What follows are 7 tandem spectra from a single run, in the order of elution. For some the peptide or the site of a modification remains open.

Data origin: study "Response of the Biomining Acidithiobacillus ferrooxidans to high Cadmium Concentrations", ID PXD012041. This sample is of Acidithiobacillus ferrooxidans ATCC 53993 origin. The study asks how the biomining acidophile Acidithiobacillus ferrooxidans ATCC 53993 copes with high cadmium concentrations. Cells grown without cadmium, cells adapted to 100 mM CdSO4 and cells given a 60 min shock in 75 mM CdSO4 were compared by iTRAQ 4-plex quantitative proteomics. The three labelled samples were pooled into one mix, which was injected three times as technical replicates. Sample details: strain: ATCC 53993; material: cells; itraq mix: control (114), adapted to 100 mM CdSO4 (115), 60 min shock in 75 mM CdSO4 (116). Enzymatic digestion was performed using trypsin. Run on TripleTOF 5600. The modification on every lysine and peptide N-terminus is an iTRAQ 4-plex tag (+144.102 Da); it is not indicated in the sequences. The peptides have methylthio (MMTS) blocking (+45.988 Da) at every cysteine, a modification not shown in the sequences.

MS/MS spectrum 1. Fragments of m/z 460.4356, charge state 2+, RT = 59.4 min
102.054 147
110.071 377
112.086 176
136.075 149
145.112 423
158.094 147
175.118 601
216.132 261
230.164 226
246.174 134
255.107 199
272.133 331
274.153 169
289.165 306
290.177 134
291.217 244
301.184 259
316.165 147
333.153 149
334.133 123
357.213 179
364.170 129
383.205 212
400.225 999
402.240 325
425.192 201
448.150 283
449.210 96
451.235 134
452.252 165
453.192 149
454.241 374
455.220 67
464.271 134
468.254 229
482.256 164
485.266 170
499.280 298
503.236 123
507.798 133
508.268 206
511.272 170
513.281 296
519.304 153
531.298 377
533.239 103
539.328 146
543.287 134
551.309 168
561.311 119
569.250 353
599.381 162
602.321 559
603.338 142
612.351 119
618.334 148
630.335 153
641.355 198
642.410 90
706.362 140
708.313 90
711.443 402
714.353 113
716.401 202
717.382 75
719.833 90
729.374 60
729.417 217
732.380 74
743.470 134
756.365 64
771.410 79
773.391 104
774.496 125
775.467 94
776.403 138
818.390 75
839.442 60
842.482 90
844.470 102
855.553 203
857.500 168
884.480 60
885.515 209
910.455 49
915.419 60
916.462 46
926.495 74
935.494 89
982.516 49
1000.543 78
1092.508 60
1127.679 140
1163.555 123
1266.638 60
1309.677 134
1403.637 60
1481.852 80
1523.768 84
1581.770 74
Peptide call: no reliable match

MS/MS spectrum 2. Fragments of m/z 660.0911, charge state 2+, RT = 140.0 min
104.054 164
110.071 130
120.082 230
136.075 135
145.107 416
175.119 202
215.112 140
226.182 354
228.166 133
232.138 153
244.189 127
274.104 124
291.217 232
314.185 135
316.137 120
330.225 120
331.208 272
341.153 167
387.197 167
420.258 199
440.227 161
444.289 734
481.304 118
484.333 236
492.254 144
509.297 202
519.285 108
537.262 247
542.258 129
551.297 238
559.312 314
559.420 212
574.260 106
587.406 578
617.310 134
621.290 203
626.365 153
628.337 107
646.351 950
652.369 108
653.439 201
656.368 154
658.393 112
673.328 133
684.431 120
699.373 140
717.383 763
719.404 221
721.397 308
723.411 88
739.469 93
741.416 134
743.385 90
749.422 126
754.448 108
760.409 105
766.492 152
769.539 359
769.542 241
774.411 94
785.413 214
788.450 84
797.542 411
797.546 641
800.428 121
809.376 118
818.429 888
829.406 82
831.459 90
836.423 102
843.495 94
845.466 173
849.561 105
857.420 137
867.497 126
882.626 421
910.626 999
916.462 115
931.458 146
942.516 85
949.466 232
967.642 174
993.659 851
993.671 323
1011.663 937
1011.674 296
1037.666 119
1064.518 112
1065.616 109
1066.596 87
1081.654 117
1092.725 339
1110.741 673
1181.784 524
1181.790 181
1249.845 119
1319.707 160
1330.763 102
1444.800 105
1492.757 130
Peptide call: no confident match

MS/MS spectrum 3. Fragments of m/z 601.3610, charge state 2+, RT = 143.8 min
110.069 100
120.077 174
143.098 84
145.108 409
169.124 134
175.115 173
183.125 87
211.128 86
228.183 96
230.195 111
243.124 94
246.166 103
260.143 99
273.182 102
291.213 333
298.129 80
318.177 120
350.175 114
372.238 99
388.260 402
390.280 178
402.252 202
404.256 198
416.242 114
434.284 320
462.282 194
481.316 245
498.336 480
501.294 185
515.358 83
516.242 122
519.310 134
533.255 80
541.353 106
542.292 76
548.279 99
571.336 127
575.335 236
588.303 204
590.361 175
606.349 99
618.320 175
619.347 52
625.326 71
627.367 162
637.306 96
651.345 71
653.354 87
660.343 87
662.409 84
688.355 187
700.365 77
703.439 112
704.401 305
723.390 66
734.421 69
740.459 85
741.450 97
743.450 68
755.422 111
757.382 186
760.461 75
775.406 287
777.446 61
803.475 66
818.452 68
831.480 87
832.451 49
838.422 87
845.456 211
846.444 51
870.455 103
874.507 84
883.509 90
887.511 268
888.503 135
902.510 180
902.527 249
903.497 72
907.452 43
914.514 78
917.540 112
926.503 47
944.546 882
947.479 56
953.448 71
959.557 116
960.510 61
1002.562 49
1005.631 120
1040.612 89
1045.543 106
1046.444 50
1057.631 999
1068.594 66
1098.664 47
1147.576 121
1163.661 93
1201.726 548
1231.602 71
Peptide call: none found

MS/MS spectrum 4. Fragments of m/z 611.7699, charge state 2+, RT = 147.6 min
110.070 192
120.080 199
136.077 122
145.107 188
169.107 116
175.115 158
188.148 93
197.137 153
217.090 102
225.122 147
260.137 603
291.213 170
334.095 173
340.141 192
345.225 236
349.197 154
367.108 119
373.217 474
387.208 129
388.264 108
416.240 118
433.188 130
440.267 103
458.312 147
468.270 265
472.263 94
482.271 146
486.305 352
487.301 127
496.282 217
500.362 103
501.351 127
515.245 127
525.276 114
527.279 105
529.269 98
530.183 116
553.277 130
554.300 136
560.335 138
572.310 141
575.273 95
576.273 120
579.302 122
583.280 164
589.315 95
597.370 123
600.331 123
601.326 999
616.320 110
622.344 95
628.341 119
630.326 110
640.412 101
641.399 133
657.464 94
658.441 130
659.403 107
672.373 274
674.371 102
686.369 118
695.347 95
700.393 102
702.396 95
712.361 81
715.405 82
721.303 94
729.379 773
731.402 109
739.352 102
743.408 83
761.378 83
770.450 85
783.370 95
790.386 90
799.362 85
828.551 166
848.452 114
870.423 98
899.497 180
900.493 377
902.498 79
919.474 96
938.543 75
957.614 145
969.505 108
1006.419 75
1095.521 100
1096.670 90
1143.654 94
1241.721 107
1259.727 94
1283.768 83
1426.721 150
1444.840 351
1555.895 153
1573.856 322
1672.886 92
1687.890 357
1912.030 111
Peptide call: unidentified

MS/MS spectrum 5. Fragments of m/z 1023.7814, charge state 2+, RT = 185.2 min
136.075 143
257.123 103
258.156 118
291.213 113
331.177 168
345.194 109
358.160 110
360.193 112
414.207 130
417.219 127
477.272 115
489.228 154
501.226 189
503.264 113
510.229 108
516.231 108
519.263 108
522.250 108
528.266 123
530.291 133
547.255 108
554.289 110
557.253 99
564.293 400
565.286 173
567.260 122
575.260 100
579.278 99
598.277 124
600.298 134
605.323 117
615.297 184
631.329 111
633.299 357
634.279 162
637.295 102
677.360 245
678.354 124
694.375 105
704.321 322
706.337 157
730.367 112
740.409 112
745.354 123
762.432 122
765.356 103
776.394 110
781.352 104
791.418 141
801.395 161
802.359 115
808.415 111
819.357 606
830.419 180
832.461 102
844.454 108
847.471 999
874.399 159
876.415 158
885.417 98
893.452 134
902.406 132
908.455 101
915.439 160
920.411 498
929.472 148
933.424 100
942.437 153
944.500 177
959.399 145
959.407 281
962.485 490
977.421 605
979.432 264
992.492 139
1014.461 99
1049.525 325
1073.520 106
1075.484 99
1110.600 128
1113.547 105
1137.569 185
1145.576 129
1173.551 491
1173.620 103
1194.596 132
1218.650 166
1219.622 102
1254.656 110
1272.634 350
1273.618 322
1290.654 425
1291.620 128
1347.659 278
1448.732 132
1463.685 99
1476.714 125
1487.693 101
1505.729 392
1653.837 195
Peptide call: unknown

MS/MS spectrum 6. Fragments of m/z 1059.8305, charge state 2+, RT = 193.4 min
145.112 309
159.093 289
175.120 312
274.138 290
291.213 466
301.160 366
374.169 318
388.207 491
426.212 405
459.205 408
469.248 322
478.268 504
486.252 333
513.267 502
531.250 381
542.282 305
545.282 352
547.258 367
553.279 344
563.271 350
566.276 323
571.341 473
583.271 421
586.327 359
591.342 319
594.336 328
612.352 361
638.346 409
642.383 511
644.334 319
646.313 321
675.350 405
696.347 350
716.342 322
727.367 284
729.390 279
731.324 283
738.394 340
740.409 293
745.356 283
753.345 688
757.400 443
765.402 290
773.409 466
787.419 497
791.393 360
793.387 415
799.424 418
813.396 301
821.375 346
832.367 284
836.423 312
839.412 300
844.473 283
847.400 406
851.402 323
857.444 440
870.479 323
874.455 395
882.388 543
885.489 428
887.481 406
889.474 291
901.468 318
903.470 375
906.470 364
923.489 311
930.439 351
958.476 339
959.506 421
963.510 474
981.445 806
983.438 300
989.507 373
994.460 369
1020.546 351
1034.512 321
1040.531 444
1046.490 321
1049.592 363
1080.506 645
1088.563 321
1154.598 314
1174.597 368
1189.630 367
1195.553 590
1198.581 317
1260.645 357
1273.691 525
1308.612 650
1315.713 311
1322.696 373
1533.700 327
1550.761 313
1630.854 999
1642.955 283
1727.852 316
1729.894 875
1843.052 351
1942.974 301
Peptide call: not identified

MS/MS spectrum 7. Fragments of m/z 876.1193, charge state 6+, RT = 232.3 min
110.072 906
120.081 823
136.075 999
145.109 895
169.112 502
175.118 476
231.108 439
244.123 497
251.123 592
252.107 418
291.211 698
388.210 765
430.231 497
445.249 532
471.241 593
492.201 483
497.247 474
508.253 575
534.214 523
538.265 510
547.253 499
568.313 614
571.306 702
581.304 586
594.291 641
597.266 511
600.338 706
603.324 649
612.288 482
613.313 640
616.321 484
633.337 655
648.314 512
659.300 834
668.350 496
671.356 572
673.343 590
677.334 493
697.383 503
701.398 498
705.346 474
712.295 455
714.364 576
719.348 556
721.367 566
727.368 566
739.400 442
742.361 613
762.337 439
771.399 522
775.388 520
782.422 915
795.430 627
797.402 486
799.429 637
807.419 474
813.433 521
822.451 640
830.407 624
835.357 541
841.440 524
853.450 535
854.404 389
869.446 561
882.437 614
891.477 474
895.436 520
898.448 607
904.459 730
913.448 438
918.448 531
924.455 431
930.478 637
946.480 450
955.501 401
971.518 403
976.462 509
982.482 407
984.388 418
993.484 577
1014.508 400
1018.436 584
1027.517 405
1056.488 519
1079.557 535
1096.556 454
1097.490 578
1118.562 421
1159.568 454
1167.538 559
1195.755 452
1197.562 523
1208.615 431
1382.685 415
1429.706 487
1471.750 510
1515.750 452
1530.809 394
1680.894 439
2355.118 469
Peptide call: none found